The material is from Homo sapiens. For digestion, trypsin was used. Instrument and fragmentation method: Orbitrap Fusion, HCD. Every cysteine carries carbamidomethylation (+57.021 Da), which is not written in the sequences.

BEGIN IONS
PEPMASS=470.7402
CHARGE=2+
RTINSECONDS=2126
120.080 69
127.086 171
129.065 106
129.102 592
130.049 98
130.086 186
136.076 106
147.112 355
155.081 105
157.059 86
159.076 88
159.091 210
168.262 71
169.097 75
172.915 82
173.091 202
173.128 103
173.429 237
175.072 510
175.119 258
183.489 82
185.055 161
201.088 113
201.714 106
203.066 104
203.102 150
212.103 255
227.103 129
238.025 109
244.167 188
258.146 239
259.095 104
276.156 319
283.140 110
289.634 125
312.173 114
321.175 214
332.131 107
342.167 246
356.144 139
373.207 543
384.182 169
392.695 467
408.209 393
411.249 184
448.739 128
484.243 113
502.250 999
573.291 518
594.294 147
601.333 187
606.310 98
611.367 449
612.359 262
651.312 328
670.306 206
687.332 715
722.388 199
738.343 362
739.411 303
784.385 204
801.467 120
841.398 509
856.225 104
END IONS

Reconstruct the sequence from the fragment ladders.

The precursor m/z of 470.7402 at charge 2+ translates to a neutral mass of 939.466 Da.

y-ion series, C-terminus onward, starting at 19.018 (water plus a proton):
y1 147.112: +128.094 = K
y2 276.156: +129.044 = E
y4 502.250: +226.094 = a gap, perhaps E + P
y5 573.291: +71.041 = A
y6 687.332: +114.041 = N
y7 784.385: +97.053 = P
y8 841.398: +57.013 = G
Subtract the last y ion from the whole peptide (MH+): 99.08 = V

Combined: VGPNA{226.094}EK. These steps give only the mass of each gap.

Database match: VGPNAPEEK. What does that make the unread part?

226.094: PE, 226.095 by calculation
The peptide's calculated mass is 939.466 Da.

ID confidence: 99%
Ions assigned: 502.250: y4; 687.332: y6; 129.102: a2; 573.291: y5; 841.398: y8; 392.695: y7^2; 147.112: y1; 276.156: y2; 258.146: y2-H2O; 670.306: y6-NH3; 784.385: y7; 130.086: y1-NH3; 384.182: y7-NH3^2; 356.144: PEE internal; 484.243: y4-H2O; 283.140: PNA internal